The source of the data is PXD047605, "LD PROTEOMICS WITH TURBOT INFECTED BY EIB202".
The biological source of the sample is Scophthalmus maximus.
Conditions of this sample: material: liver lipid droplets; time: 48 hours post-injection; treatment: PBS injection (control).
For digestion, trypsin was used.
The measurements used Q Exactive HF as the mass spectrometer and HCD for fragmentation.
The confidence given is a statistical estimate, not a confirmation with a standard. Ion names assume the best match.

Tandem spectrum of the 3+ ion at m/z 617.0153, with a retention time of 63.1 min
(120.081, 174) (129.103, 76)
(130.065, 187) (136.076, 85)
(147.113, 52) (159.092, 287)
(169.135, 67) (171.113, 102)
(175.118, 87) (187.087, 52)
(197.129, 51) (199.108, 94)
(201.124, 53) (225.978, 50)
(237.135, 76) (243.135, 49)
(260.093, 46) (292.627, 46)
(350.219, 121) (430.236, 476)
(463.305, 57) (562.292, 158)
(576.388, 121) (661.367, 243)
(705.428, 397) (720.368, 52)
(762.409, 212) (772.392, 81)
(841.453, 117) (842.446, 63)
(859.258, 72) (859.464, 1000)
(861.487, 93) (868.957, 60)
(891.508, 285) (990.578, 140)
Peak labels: 175.118 = y1 +R, 562.292 = y5, 661.367 = y6 +V, 762.409 = y7 +T, 859.464 = y8 +P, 430.236 = y8^2+, 237.135 = b2 +VH, 350.219 = b3 +L, 463.305 = b4 +I, 576.388 = b5 +L, 705.428 = b6 +E, 891.508 = b7 +W, 990.578 = b8 +V, 841.453 = y8-H2O, 842.446 = y8-NH3, 169.135 = int VP-CO, 171.113 = int PT-CO, 197.129 = int VP, 199.108 = int PT, 201.124 = int TV, 243.135 = int LE, 159.092 = Imm-W
Assignment: VHLILEWVPTVSNSVR
Reliability: almost certain
Error: -0.9 ppm
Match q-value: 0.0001
Neutral mass: 1848.024 Da
Residues whose order the peaks leave open: V1-H2, S12-V15